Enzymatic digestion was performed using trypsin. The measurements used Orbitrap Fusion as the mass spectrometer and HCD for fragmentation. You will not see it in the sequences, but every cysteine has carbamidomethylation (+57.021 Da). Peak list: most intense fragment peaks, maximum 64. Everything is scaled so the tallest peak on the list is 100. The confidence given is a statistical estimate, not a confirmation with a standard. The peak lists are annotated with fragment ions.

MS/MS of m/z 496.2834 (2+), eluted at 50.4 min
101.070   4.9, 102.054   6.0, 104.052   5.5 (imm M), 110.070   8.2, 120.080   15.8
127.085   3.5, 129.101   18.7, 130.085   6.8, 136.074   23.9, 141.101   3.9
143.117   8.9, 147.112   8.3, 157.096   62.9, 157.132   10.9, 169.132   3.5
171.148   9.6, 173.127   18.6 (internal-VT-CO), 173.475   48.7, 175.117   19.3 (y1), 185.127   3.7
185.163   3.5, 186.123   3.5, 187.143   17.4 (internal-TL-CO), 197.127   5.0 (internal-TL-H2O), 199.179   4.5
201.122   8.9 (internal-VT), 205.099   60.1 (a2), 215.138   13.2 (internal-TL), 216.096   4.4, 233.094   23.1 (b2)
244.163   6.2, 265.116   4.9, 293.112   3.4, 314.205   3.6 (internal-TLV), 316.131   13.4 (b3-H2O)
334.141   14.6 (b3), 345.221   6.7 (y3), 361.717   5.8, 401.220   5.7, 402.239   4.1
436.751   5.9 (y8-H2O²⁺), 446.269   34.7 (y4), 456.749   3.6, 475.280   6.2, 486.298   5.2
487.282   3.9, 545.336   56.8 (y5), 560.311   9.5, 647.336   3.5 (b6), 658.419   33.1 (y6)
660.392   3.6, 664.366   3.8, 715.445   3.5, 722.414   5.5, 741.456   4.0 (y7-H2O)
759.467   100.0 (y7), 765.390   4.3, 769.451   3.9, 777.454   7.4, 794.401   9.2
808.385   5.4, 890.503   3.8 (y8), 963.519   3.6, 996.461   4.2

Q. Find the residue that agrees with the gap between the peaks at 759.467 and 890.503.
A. Peak-to-peak difference 131.036; matches methionine (M), residue mass 131.040.

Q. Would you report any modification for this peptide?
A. No modifications to list.

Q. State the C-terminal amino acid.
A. Arginine, symbol R.

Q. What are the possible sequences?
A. TMTLVTAVR - 99%

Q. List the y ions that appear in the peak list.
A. y1, y3, y4, y5, y6, y7 and y8.